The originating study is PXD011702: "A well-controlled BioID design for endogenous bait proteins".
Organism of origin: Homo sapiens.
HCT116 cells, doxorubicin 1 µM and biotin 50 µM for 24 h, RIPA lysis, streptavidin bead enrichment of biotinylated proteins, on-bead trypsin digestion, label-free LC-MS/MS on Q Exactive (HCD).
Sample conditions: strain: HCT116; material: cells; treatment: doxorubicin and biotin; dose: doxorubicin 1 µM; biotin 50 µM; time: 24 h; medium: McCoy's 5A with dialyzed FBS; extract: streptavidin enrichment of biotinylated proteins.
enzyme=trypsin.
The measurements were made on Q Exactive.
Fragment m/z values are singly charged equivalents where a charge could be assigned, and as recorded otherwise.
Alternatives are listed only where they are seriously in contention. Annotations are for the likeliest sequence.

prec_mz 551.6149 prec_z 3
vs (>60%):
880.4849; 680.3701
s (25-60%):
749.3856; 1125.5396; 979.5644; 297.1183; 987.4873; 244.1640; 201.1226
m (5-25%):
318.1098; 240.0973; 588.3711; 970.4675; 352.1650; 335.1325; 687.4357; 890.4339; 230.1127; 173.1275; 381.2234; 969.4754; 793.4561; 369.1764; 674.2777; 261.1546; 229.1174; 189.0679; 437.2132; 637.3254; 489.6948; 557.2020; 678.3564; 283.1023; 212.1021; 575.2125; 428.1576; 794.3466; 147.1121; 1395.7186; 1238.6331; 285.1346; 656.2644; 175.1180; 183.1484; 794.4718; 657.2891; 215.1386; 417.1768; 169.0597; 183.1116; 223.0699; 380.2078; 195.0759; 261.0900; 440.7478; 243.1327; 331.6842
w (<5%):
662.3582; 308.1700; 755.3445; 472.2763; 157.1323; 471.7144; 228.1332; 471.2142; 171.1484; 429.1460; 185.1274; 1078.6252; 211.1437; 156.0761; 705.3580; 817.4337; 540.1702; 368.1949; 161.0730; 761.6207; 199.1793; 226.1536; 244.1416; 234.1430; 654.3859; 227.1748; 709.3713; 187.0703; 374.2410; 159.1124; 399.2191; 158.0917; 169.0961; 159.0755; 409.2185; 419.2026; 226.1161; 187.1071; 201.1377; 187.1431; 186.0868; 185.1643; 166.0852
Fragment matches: 147.11 [y1+] | 226.15 [y2-H2O+] | 230.11 [a2+] | 240.10 [b2-H2O+] | 244.16 [y2+] | 297.12 [b3-H2O+] | 308.17 [int. GIH] | 318.11 [int. GME] | 331.68 [y6-H2O++] | 381.22 [y3+] | 417.18 [int. GMEV] | 428.16 [b4-H2O+] | 429.15 [b4-NH3+] | 437.21 [int. EGIH] | 440.75 [y8++] | 557.20 [b5-H2O+] | 575.21 [b5+] | 656.26 [b6-H2O+] | 662.36 [y6-H2O+] | 674.28 [b6+] | 680.37 [y6+] | 755.34 [b7-H2O+] | 793.46 [y7+] | 880.48 [y8+] | 979.56 [y9+] | 1078.63 [y10+] | 1395.72 [y13+]
Best hit: EQGMEVVSIEGIHPK [99%]
Formula: C71H117N19O24S; Calculated monoisotopic mass: 1651.8240 Da; Precursor error: -0.7 ppm; Matched intensity: 44%; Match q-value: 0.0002; Order taken from the database: E1-Q2, G3-E5, E10-I12